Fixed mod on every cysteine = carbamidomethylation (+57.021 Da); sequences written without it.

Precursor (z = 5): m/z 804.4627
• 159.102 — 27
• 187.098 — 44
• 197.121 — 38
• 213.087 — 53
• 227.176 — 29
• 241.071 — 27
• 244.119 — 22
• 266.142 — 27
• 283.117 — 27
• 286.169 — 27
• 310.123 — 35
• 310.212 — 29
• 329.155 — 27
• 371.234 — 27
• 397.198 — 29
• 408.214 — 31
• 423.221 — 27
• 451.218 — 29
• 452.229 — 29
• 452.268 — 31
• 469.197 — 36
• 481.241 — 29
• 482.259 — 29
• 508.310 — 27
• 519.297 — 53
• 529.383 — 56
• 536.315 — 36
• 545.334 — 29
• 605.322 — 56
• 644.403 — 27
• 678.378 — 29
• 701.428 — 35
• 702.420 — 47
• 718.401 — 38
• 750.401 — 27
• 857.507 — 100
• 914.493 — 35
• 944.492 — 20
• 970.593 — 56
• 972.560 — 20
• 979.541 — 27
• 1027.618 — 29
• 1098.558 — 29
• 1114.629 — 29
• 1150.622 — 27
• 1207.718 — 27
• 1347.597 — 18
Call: SVVALSPPDLLPVLYLSLNHLGPPQQGLELGVGDGVLLK (low)
Observed mass: 4017.277 Da
Marked peaks:
857.507	y9
970.593	y10
701.428	y7
979.541	b10
644.403	y6

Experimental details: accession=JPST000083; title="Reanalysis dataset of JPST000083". organism=Homo sapiens. Experimental condition: strain: 414C2 induced pluripotent stem cell line; material: cells. Digestion enzyme: trypsin. MS instrument: TripleTOF 5600.